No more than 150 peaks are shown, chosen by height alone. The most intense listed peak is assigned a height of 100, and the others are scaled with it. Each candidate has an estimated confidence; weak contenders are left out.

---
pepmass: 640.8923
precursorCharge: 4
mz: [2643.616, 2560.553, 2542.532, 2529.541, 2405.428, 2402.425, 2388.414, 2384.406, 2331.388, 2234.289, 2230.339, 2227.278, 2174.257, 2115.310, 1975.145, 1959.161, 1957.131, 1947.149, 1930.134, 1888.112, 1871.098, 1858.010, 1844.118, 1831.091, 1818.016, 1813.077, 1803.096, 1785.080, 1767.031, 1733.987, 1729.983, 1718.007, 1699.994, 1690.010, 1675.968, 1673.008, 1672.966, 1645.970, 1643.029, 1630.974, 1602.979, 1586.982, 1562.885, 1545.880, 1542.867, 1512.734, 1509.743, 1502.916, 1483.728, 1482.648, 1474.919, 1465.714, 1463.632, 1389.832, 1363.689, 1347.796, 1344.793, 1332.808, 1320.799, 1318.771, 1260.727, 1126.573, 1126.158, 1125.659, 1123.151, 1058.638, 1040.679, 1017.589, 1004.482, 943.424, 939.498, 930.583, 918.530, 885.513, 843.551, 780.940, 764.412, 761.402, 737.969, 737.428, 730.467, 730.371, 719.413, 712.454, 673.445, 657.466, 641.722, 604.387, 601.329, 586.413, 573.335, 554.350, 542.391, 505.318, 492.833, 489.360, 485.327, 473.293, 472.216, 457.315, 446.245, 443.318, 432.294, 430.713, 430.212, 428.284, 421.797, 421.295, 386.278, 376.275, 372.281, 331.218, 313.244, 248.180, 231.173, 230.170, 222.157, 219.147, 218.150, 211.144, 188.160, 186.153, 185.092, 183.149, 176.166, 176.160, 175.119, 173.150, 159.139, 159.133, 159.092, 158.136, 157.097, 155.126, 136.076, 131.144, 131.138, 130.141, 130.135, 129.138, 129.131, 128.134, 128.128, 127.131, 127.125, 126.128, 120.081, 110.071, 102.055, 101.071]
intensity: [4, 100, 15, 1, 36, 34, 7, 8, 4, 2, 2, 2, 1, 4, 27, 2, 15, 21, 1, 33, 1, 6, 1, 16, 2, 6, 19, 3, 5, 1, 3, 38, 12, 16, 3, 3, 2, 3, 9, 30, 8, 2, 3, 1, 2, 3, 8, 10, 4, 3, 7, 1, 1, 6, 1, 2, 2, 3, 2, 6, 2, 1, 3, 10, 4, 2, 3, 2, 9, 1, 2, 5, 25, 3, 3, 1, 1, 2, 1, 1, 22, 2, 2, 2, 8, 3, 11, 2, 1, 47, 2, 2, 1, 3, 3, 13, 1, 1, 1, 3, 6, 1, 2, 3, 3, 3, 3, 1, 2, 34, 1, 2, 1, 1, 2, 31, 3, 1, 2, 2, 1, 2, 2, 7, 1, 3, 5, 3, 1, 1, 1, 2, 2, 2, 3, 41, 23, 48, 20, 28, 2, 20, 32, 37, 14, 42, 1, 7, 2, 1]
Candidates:
1. [TMT6plex]-TDK[TMT6plex]DGK[TMT6plex]GIQSLGSPIK[TMT6plex] (99%)
Formula: C102[13C]16H202N24[15N]4O33 | Calculated monoisotopic mass: 2559.5407 Da | Precursor mass error: -0.2 ppm | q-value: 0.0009 | Measured neutral mass: 2559.540 Da
Marked peaks:
2560.553 precursor
130.141 tag reporter
586.413 y3
126.128 tag reporter
131.144 tag reporter
1718.007 b10
127.131 tag reporter
376.275 y1
1888.112 b12
128.128 tag reporter
230.170 whole tag
1630.974 b9
129.138 tag reporter
1975.145 b13
918.530 b4
131.138 tag reporter
730.467 y5
1947.149 a13
130.135 tag reporter
128.134 tag reporter
1803.096 a11
1690.010 a10
1831.091 b11
1957.131 b13-H2O
127.125 tag reporter
489.360 y2
1699.994 b10-H2O
1502.916 b8
1643.029 y12
1602.979 a9
673.445 y4
183.149 int. PI-CO
1474.919 a8
446.245 b2
1389.832 b7
1813.077 b11-H2O
930.583 y7
2115.310 y14
843.551 y6
1332.808 b6
331.218 b1
2230.339 y15
129.131 tag reporter
231.173 whole tag iso1
1058.638 y8
211.144 int. PI
185.092 int. SP
157.097 int. SP-CO
573.335 b10+++
712.454 y5-H2O
101.071 Imm-Q
1871.098 b12-NH3
473.293 int. DK[TMT6plex]

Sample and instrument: Species sampled: Homo sapiens. Sample details: material: esophageal biopsy; multiplexed: Barrett's esophagus, paired adjacent normal and non-Barrett's control biopsies. The protease here was trypsin. Acquisition instrument: Q Exactive HF-X. The peak lists were processed by MaxQuant, which moves fragments of known charge to their 1+ m/z.